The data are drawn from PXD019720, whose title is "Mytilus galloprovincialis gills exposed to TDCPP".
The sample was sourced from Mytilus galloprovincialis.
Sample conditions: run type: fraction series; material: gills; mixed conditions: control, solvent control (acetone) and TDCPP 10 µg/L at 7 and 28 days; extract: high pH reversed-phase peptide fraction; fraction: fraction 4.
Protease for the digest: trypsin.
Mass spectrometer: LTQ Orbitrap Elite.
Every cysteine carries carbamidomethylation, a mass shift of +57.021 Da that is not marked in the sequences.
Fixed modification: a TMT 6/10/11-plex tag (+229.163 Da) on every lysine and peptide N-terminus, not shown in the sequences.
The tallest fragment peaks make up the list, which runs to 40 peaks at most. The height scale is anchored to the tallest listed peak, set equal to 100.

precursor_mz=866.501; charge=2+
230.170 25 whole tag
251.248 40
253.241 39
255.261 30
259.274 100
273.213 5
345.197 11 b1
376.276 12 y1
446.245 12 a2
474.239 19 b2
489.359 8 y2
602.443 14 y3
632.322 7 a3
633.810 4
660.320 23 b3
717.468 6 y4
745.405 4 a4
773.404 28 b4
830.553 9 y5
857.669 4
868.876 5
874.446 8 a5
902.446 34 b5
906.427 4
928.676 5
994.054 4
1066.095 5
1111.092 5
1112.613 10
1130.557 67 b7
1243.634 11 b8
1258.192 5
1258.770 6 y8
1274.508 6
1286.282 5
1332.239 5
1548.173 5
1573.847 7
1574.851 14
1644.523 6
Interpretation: DEWLELDLIK
ID confidence: 99%
Modified residues: only the fixed ones
Formula: C75[13C]8H132N14[15N]2O23
Calculated monoisotopic mass: 1730.9860 Da
Matched intensity: 49%
Bond coverage: 9 of 9
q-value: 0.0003
Precursor neutral mass: 1730.987 Da